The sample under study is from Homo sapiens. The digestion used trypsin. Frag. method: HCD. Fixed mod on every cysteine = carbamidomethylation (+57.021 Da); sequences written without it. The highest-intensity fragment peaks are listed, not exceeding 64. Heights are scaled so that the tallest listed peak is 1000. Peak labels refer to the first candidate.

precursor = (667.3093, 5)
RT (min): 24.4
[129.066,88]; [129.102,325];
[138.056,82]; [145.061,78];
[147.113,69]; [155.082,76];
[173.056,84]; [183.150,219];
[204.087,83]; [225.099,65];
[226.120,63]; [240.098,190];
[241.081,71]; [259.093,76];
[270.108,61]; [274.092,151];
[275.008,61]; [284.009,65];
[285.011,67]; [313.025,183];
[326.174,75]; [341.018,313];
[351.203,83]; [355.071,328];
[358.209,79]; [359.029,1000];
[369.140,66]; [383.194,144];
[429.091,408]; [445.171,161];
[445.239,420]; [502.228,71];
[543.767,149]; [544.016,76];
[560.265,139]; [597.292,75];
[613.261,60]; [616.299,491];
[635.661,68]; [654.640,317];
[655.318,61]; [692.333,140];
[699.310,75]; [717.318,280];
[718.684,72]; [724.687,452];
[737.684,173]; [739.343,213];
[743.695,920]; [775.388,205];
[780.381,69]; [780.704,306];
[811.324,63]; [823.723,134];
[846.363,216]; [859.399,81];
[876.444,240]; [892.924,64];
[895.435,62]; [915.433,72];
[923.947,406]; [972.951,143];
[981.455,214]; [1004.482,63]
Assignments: 147.113 (y1), 358.209 (y3), 445.239 (y4), 560.265 (y5), 775.388 (y7), 876.444 (y8), 739.343 (y14++), 895.435 (y17++), 597.292 (y17+++), 923.947 (y18++), 616.299 (y18+++), 981.455 (y19++), 654.640 (y19+++), 692.333 (y20+++), 724.687 (y21+++), 743.695 (y22+++), 173.056 (b2), 502.228 (b5), 717.318 (b8), 846.363 (b9), 129.102 (y1-H2O), 915.433 (y18-NH3++), 972.951 (y19-NH3++), 699.310 (b8-H2O), 145.061 (a2), 129.066 (int(GA)), 155.082 (int(GP)), 241.081 (int(EE-H2O)), 259.093 (int(EE)), 270.108 (int(DGP)), 326.174 (int(PID)), 383.194 (int(GPID))
Interpretation: DGSNKSGAEEQGPIDGPSKSGAEEQTSKDSPNK picked at isotope +1
Estimated confidence: fairly high, 85%
Chemical formula: C133H215N41O59
Calculated monoisotopic mass: 3330.5084 Da
Matched intensity: 56%
Taxon: Homo sapiens
Observed mass: 3331.510 Da (M+1 peak)
Stretches of unproven order: D1-G2, S3-K5, S6-A8, E10-Q11, P17-K19, S20-Q25, S27-K28, P31-N32